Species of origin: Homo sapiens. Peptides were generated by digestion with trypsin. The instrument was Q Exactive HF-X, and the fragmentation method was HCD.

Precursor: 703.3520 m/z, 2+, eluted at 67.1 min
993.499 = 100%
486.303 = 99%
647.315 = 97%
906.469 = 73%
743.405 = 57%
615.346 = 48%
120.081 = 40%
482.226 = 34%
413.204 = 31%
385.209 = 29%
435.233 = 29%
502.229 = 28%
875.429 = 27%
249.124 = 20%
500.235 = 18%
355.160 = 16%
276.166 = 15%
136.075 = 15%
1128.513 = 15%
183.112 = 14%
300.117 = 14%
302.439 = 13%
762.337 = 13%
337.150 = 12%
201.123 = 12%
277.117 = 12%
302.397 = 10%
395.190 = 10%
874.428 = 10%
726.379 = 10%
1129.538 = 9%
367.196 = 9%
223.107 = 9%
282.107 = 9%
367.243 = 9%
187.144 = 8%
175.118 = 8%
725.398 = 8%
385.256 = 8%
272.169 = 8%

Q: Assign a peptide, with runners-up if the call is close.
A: [Gln->pyro-Glu]-QSTLSYQEPLRT
Confidence in the match: very high

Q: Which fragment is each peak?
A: y2 at 276.166; y4 at 486.303; y5 at 615.346; y6 at 743.405; y7 at 906.469; y8 at 993.499; b3 at 300.117; b4 at 413.204; b5 at 500.235; y6-H2O at 725.398; y6-NH3 at 726.379; b3-H2O at 282.107; b4-H2O at 395.190; b5-H2O at 482.226; a4 at 385.209; LS-H2O internal at 183.112; LS internal at 201.123; QEP-H2O internal at 337.150; QEP internal at 355.160; PLR internal at 367.243; imm. Y at 136.075

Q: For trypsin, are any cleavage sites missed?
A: 1 skipped, after R11.

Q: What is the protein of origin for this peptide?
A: Coagulation factor XIII B chain (F13B, P05160), residues 650 to 661.

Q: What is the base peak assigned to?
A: The ion y8 accounts for m/z 993.499: the last 8 residues (SYQEPLRT), charge 1+.

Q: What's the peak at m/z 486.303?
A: You are looking at y4 at m/z 486.303, which corresponds to the last 4 residues (PLRT), charge 1+.